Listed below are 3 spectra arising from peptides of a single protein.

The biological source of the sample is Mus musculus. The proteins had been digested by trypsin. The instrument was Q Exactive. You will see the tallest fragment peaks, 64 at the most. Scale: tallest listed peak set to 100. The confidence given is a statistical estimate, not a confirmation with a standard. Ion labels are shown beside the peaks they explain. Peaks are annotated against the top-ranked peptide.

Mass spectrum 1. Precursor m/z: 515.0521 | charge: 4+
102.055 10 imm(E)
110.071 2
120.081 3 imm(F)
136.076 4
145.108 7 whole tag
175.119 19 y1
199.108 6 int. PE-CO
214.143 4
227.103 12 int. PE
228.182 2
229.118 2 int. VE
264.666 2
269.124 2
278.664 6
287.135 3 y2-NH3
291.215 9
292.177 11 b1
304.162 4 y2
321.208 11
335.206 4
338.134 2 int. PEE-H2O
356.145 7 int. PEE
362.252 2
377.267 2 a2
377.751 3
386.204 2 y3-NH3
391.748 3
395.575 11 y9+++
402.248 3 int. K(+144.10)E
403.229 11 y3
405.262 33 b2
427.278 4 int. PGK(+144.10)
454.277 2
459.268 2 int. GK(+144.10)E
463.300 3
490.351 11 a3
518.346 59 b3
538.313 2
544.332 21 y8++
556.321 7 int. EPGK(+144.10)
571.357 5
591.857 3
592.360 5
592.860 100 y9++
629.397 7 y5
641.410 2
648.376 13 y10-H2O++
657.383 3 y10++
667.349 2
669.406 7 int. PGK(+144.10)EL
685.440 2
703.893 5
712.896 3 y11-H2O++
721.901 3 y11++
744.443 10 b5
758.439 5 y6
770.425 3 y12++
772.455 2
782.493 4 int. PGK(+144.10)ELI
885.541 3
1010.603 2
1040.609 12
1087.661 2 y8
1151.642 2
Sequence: (+144.10)-FLLPEEPGK(+144.10)ELIVER
Estimated confidence: 0.99
Close rivals: n/a

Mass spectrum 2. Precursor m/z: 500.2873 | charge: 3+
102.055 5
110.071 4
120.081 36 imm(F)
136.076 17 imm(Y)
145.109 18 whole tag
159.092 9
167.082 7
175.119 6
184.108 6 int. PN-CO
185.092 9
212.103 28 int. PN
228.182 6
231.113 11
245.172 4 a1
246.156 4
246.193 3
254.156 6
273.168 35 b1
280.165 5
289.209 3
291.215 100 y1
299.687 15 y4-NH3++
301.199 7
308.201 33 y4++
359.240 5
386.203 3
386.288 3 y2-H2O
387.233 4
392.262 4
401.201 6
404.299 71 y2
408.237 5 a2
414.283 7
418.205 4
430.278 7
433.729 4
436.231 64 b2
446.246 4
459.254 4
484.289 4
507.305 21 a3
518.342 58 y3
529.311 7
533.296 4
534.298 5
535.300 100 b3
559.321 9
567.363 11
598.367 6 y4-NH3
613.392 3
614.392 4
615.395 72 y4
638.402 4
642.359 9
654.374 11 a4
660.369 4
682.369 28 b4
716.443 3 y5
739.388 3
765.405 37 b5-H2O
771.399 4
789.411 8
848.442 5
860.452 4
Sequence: (+144.10)-QYVFTTPNIK(+144.10)
Estimated confidence: 0.99
Close rivals: n/a

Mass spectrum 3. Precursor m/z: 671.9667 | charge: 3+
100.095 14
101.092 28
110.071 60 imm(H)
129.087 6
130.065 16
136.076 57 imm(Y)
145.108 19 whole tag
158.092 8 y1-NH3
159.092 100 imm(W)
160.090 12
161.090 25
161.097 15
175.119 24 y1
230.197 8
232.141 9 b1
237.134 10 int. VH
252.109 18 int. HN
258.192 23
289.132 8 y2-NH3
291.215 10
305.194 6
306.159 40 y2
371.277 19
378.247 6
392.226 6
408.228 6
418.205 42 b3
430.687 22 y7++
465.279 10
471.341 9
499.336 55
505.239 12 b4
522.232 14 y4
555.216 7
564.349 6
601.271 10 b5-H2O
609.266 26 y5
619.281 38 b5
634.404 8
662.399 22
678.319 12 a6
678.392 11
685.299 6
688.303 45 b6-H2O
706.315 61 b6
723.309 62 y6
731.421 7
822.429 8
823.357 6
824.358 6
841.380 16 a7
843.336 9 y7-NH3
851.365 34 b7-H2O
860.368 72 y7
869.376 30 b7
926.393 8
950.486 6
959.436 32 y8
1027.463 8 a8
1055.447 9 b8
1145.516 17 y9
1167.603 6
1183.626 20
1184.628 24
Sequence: (+144.10)-SADSNSYWVHNSSEMR
Estimated confidence: 0.99
Close rivals: n/a

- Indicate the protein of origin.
  Equatorin (Eqtn, Q9D9V2).

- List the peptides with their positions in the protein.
  QYVFTTPNIK (78-87), SADSNSYWVHNSSEMR (248-263), FLLPEEPGKELIVER (300-314).

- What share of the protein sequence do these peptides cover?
  41 of 337 residues; coverage 12%.